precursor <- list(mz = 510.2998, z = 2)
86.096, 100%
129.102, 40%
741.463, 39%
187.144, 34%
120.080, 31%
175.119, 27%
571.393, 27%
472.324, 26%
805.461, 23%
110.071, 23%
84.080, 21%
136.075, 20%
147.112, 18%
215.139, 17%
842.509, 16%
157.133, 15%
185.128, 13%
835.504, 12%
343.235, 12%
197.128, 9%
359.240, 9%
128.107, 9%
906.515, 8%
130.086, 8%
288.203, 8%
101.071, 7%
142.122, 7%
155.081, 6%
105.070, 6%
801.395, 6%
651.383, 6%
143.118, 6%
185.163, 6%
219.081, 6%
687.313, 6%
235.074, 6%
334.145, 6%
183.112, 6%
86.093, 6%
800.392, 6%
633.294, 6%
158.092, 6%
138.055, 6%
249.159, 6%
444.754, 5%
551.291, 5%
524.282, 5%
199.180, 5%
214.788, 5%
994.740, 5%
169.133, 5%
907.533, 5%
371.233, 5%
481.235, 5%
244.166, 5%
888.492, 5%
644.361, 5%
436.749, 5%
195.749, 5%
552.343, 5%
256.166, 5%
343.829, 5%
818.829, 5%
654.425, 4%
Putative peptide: ITSM(+15.99)VLALR (very high)
Precursor mass error: +0.5 ppm; Bonds covered: 7 of 8; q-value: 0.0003; Species: Prevotella intermedia
Matched peaks: 86.096 [imm L/I]; 158.092 [y1-NH3]; 175.119 [y1]; 187.144 [a2]; 197.128 [b2-H2O]; 215.139 [b2]; 288.203 [y2]; 334.145 [internal-SM(+15.99)V]; 359.240 [y3]; 444.754 [y8-H2O++]; 472.324 [y4]; 571.393 [y5]; 741.463 [y7-CH4SO]; 805.461 [y7]; 842.509 [y8-CH4SO]; 888.492 [y8-H2O]; 906.515 [y8]

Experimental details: Sample source (organism): Prevotella intermedia ATCC 25611 = DSM 20706. Sample details: strain: ATCC 25611; medium: brain-heart infusion and tryptic soy broth with hemin, vitamin K and cysteine; time: 24 h growth. Enzymatic digestion was performed using trypsin. Acquisition instrument: Orbitrap Fusion Lumos.